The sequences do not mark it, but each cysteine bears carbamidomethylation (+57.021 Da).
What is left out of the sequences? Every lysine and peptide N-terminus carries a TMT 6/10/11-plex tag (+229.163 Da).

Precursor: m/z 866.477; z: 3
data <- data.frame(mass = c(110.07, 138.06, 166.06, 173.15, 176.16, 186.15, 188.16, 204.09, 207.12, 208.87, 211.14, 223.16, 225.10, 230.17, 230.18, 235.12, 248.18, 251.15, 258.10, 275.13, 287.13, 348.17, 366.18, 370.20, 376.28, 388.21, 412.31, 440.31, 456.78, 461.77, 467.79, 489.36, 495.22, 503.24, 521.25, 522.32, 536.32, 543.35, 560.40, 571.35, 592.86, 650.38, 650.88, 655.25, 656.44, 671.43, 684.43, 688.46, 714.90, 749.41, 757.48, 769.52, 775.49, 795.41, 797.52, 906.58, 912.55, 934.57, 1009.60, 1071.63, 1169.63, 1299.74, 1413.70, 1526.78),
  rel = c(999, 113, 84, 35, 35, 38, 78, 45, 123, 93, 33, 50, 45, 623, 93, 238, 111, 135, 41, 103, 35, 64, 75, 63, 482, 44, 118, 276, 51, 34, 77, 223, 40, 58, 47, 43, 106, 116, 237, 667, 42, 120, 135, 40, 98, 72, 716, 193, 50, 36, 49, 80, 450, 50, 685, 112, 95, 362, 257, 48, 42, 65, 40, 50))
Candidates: {"PLMIIHHLDECPHSQALK": "near certain, 99%"}
Modifications: only the fixed ones
Chemical formula: C110[13C]8H191N29[15N]2O30S2
Monoisotopic mass: 2596.4024 Da
Intensity explained: 89%
Precursor neutral mass: 2596.409 Da
Stretches of unproven order: P1-L2
Ion assignments: {"immonium H": 110.07, "b4": 684.43, "b5": 797.52, "b3": 571.35, "cleaved tag": 230.17, "y1": 376.28, "y5": 775.49, "b6": 934.57, "b2": 440.31, "y7": 1009.60, "int(PH)": 235.12, "y3": 560.40, "y2": 489.36, "y4": 688.46, "b9(2+) 13C": 650.88, "int(IH)": 251.15, "int(PH-28)": 207.12, "b9(2+)": 650.38, "a2": 412.31, "a3": 543.35, "a6": 906.58, "b7(2+)": 536.32, "int(HH)": 275.13, "a4": 656.44, "y6": 912.55, "a5": 769.52, "b6(2+)": 467.79, "int(HLD)": 366.18, "y4-17": 671.43, "b9": 1299.74, "int(HHLD)": 503.24, "y6(2+)": 456.78, "y11": 1526.78, "int(IH-28)": 223.16, "b10(2+)": 714.90, "y5-18": 757.48, "b7": 1071.63, "int(PHSQA)": 521.25, "int(HS)": 225.10, "int(IHH)": 388.21, "b8(2+)": 592.86, "y8": 1169.63, "y10": 1413.70, "int(HLDE)": 495.22, "int(SQA)": 287.13}

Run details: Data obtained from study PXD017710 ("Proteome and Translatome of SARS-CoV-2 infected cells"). The sample analysed here came from Homo sapiens. Conditions of this sample: run type: fraction series; material: cells; fraction: 6. The peptides result from digestion with trypsin. Instrument used: Q Exactive HF. Fragmentation used: HCD.